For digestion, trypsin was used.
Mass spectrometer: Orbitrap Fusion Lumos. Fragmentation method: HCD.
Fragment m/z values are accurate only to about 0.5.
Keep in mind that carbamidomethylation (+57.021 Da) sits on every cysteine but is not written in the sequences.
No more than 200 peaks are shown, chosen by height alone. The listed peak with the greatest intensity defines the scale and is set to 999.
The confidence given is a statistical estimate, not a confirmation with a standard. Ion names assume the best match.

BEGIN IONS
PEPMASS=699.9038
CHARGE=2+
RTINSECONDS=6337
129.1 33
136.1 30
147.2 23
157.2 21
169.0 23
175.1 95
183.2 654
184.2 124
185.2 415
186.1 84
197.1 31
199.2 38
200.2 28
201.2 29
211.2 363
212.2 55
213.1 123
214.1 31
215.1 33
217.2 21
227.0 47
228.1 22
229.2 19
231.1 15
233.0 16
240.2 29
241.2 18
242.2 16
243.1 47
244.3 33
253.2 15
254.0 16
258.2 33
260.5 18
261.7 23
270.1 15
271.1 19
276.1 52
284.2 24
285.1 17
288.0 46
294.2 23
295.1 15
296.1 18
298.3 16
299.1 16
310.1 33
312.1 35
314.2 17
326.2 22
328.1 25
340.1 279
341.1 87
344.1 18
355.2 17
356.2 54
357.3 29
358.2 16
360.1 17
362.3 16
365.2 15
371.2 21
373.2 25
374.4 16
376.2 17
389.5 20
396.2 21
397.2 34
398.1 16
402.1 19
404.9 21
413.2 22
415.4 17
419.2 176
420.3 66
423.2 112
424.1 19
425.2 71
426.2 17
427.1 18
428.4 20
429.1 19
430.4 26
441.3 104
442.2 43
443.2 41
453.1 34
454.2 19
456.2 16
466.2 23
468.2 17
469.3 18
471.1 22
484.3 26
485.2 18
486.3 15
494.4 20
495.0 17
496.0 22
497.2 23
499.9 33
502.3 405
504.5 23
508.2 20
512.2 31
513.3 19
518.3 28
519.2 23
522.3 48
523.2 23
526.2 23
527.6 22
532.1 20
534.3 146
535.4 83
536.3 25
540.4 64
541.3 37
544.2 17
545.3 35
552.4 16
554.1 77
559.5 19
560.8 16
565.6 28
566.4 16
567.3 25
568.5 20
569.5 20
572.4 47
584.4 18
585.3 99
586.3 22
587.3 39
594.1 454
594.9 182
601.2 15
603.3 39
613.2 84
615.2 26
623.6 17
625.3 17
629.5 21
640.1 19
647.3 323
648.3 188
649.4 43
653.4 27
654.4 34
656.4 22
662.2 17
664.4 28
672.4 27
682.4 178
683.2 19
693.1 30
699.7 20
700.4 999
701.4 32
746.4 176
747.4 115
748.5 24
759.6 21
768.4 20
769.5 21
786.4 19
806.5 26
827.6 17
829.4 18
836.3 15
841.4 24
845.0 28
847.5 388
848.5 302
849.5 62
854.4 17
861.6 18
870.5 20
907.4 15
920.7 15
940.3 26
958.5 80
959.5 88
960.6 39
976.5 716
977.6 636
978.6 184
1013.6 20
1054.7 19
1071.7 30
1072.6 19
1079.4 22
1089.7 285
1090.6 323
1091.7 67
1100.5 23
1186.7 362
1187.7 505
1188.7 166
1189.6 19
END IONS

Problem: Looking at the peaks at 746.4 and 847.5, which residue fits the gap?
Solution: The spacing comes out at 101.1. That corresponds to threonine (T), residue mass 101.0.

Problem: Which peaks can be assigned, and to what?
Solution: y1 +R 175.1, y3 +ML 419.2, y5 +LD 647.3, y6 +V 746.4, y7 +T 847.5, y8 +E 976.5, y9 +L 1089.7, y10 +P 1186.7, y10++ 594.1, b2 +LV 213.1, b3 +P 310.1, b4 +L 423.2, b5 +E 552.4, b6 +T 653.4, y8-H2O 958.5, y8-NH3 959.5, a2 185.2, b5-H2O or y4 534.3, y3 iso1 420.3, b4 iso1 424.1, y8-NH3 iso1 960.6

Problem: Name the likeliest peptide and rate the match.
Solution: LVPLETVLDMLR
Match confidence: 99%
Close rivals: none found

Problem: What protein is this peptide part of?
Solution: Adenylate kinase isoenzyme 1 (AK1, P00568), residues 66 to 77.

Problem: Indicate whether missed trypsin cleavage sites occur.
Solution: The peptide contains none.

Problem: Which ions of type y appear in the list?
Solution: y1, y3, y5, y6, y7, y8, y9 and y10.

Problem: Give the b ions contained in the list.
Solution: b2, b3, b4, b5 and b6.